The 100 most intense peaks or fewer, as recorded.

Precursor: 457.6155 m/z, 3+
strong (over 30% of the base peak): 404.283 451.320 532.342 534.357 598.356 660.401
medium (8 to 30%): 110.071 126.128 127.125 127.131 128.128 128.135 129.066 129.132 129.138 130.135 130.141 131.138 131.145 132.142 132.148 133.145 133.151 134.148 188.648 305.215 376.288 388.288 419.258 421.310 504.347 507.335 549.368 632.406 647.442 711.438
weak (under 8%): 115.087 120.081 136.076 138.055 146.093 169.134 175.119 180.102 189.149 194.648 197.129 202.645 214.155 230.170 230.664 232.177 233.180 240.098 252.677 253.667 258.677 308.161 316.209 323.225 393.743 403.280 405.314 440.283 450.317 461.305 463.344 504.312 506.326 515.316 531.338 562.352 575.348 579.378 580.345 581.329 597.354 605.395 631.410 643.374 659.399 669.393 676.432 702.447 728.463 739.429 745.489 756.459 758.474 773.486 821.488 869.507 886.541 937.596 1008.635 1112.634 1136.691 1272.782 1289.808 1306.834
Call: [TMTpro]-NIVAAM[Oxidation]K[TMTpro] [0.99]
Mods: a TMTpro tag on the N-terminus, oxidation on M6 and a TMTpro tag on K7 | Formula: C48[13C]14H109N11[15N]4O16S | Precursor error: -0.1 ppm | Cleavages seen: 6 of 6
Peak assignments:
tag reporter 126.128
tag reporter 127.125
tag reporter 127.131
tag reporter 128.128
tag reporter 128.135
tag reporter 129.132
tag reporter 129.138
tag reporter 130.135
tag reporter 130.141
tag reporter 131.138
tag reporter 131.145
tag reporter 132.142
tag reporter 132.148
tag reporter 133.145
tag reporter 133.151
tag reporter 134.148
tag ion 305.215
b1 419.258
y1 451.320
a2 504.347
b2-NH3 515.316
b2 532.342
y2-CH4SO 534.357
y2-H2O 580.345
y2-NH3 581.329
y2 598.356
y3-CH4SO 605.395
b3 631.410
y3 669.393
y4-CH4SO 676.432
b4 702.447
a5 745.489
b5-NH3 756.459
b5 773.486

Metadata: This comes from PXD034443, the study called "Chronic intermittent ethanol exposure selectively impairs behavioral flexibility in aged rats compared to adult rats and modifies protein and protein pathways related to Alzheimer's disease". Source species: Rattus norvegicus. Sample details: material: hippocampus; time: young adult (8 weeks old at start); tmt mix: ethanol gavage and water gavage rats; fraction: 11. The enzyme used for digestion was trypsin. Run on Q Exactive HF.